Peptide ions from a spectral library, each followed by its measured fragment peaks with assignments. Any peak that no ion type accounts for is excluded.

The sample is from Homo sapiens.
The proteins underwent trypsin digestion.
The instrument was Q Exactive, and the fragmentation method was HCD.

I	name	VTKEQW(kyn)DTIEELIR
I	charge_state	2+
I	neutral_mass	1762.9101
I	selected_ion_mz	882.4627
Ion m/z	RelativeIntensity	annotation
101.0711	48	imm(Q)
102.0552	58	imm(E)
173.1283	126	a(2)
175.1188	303	y(1)
183.1123	24	b(2)-H2O
201.1232	128	b(2)
212.1393	88	internal TK-H2O
215.1388	56	internal TI
230.1499	296	internal TK
240.0975	32	internal EQ-H2O
240.1345	109	internal KE-H2O
243.1335	62	internal IE
258.1073	55	internal EQ
258.1447	84	internal KE
288.2031	114	y(2)
311.2073	28	b(3)-H2O
329.2170	89	b(3)
341.1821	25	internal TKE-H2O
359.1920	51	internal TKE
386.2029	53	internal KEQ
401.2865	150	y(3)
430.2650	23	a(4)
440.2495	213	b(4)-H2O
458.2604	368	b(4)
487.2533	21	internal TKEQ
530.3282	177	y(4)
569.2972	24	b(5)-NH3
586.3182	97	b(5)
659.3699	256	y(5)
772.4546	197	y(6)
773.8911	90	y(12)-NH3++
776.3929	56	b(6)
782.4022	729	y(12)++
823.9224	29	y(13)-H2O++
824.4215	61	y(13)-NH3++
832.9261	279	y(13)++
873.9534	145	parent-NH3++
891.4199	71	b(7)
988.5282	624	y(8)
1105.5511	25	b(9)
1161.5758	181	y(9)-NH3
1178.6031	869	y(9)
1234.6002	22	b(10)
1288.6511	154	y(10)-H2O
1289.6387	232	y(10)-NH3
1306.6617	852	y(10)
1417.6908	153	y(11)-H2O
1435.7043	999	y(11)
1563.8002	134	y(12)
$$$$
ID confidence: 90%

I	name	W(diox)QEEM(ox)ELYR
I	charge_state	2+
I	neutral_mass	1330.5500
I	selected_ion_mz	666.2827
Ion m/z	RelativeIntensity	annotation
101.0712	59	imm(Q)
102.0552	62	imm(E)
136.0755	153	imm(Y)
175.1189	477	y(1)
191.0814	209	a(1)
321.1552	41	y(2)-NH3
330.1084	164	b(2)-NH3
338.1817	655	y(2)
347.1345	195	b(2)
388.1167	102	internal EEM(ox)-H2O
406.1286	56	internal EEM(ox)
451.2656	416	y(3)
459.1498	55	b(3)-NH3
476.1766	60	b(3)
548.2427	101	y(8)-H2O++
562.2979	102	y(4)-H2O
580.3080	518	y(4)
663.3447	342	y(5)-CH4SO
727.3422	367	y(5)
792.3869	606	y(6)-CH4SO
838.3745	177	y(6)-H2O
856.3848	839	y(6)
921.4294	999	y(7)-CH4SO
967.4171	143	y(7)-H2O
985.4265	863	y(7)
1049.4891	190	y(8)-CH4SO
1095.4839	52	y(8)-H2O
1096.4570	116	y(8)-NH3
1113.4823	183	y(8)
$$$$
ID confidence: 90%